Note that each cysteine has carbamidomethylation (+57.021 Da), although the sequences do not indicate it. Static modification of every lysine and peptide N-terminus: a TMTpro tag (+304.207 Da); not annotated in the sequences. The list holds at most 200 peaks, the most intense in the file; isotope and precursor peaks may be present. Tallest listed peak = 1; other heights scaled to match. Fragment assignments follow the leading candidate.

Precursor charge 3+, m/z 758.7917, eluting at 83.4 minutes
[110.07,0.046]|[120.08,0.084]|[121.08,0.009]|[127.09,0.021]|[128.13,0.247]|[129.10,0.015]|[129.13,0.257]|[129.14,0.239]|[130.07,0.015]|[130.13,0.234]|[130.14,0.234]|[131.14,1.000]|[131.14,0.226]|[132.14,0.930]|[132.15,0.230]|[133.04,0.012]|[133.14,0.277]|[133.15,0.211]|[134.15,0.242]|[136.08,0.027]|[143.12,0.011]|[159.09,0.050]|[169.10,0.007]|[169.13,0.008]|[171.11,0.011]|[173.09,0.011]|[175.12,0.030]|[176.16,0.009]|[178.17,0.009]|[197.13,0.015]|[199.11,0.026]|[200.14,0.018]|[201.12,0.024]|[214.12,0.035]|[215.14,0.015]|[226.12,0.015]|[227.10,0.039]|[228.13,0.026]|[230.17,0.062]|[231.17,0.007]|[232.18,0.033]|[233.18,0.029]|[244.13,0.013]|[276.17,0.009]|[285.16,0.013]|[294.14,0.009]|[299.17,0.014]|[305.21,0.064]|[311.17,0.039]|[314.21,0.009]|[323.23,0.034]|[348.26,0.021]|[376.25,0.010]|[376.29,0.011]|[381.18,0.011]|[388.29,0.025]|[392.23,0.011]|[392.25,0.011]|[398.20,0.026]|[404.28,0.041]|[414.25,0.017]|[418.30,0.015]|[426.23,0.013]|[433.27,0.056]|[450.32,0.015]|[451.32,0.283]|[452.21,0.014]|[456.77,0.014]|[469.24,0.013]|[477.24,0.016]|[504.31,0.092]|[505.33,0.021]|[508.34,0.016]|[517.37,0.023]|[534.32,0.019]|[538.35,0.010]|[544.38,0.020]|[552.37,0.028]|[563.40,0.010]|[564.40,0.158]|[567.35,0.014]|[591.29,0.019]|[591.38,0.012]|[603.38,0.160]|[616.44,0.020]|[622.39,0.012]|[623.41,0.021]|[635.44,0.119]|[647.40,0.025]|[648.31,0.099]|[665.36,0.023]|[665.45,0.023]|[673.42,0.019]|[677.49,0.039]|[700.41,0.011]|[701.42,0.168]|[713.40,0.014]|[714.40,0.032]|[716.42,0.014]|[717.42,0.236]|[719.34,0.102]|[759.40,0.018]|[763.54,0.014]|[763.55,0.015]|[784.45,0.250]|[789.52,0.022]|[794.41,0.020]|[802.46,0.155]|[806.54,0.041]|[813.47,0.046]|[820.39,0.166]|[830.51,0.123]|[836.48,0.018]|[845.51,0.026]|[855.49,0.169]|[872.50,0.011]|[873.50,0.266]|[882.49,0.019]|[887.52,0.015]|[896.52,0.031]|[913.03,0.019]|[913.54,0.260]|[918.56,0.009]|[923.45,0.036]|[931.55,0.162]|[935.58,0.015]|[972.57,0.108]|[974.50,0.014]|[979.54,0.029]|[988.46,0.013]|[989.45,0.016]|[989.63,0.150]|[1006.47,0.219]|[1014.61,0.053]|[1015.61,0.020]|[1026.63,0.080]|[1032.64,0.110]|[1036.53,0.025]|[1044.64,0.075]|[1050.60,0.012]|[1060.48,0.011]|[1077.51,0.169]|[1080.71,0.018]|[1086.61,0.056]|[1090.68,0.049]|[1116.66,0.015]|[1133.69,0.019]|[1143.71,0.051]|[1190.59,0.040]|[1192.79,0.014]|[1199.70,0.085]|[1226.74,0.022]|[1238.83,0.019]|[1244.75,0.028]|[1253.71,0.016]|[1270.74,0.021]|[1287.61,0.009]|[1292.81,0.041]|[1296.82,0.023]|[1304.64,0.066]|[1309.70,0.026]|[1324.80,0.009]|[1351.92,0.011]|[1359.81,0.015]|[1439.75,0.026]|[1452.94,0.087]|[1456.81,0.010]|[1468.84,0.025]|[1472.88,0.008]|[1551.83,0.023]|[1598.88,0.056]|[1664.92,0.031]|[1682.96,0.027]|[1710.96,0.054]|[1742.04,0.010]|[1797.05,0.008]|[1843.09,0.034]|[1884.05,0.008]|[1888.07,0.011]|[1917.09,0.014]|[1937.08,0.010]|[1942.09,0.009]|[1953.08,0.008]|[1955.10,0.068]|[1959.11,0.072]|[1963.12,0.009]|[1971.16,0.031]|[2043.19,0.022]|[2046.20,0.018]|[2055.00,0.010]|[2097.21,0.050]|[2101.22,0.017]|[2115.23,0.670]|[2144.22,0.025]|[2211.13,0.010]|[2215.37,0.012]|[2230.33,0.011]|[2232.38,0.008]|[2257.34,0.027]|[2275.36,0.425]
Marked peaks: reporter ion at 131.14, reporter ion at 132.14, y1 at 451.32, reporter ion at 133.14, reporter ion at 129.13, reporter ion at 128.13, reporter ion at 134.15, reporter ion at 129.14, reporter ion at 130.13, reporter ion at 130.14, reporter ion at 132.15, reporter ion at 131.14, reporter ion at 133.15, y2 at 564.40, whole tag at 305.21, b1 at 433.27, b9 at 1710.96, y4 at 806.54, y3 at 677.49, b5 at 923.45, a9 at 1682.96, b7 at 1468.84, b6 at 1036.53, b3 at 665.36, b4 at 794.41, y5 at 1238.83, b2 at 534.32, y10-NH3 2+ at 913.03, y6 at 1351.92
Peptide: QTMEELKELLK
Probability: 90%
Mods: only the fixed ones
Elemental formula: C83[13C]21H179N17[15N]6O29S
Theoretical neutral mass: 2273.3486 Da
Precursor mass error: +2.0 ppm
Matched intensity: 40%
Bond coverage: 10 of 10
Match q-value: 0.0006
Precursor neutral mass: 2273.353 Da

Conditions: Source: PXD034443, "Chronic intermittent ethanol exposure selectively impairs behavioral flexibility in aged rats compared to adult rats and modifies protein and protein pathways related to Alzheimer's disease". Organism: Rattus norvegicus. Recorded for this sample: material: hippocampus; time: aged (70 weeks old at start); tmt mix: ethanol gavage and water gavage rats; fraction: 10. Proteins were proteolysed with trypsin. Note that the instrument was Q Exactive HF.